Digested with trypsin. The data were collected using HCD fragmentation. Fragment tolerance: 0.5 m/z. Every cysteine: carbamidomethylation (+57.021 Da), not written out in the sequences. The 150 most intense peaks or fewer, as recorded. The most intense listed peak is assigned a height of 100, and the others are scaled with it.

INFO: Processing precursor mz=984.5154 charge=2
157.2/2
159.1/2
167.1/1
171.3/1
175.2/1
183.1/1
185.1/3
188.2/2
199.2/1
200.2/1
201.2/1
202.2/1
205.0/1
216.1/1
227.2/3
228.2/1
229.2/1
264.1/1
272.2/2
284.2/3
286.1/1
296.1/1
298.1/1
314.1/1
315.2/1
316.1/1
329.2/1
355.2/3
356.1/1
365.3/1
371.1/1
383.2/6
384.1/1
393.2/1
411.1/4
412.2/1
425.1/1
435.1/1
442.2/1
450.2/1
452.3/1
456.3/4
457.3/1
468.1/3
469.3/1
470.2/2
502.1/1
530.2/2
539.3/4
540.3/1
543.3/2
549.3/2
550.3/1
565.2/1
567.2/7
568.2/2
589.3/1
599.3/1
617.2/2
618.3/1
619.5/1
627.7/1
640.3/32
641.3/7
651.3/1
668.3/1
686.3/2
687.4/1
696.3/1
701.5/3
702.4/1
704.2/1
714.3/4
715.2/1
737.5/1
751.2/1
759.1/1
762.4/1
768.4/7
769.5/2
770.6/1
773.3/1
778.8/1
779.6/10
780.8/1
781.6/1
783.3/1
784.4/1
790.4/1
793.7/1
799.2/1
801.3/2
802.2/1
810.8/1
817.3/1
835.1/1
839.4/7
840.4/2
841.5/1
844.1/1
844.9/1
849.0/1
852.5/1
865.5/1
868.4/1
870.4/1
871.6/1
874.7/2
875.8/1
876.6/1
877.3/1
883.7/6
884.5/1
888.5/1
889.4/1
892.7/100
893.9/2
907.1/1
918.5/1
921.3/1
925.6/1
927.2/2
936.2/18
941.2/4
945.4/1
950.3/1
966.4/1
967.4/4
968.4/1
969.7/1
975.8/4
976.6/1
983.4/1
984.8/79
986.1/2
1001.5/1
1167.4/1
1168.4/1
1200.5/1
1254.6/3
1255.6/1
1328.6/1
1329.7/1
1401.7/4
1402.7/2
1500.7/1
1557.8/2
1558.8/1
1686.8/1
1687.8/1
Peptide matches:
- PSPEGVFSSLQAKPSPSPR: 99%
Modifications: none; Molecular formula: C87H138N24O28; Monoisotopic mass: 1967.0112 Da; Precursor mass error: +2.5 ppm; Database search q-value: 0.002; Measured neutral mass: 1967.016 Da; Specificity: one end was not made by the enzyme; Residues the ladder does not order: P3-E4, S8-L10, P14-S15, P16-R19
What each peak is: {"892.7": "y17^2", "640.3": "y6", "936.2": "y18^2", "779.6": "y15^2", "567.2": "b6", "641.3": "y6 13C", "839.4": "y8", "768.4": "y7", "383.2": "a4", "1401.7": "y13", "714.3": "b7", "967.4": "y9", "411.1": "b4", "456.3": "y4", "539.3": "a6", "468.1": "b5", "701.5": "y13^2", "185.1": "b2", "1254.6": "y12", "1402.7": "y13 13C", "769.5": "y7 13C", "549.3": "b6-H2O", "840.4": "y8 13C", "568.2": "b6 13C", "1255.6": "y12 13C", "715.2": "b7 13C", "968.4": "y9 13C", "457.3": "y4 13C", "412.2": "b4 13C", "469.3": "b5 13C", "550.3": "b6-H2O 13C"}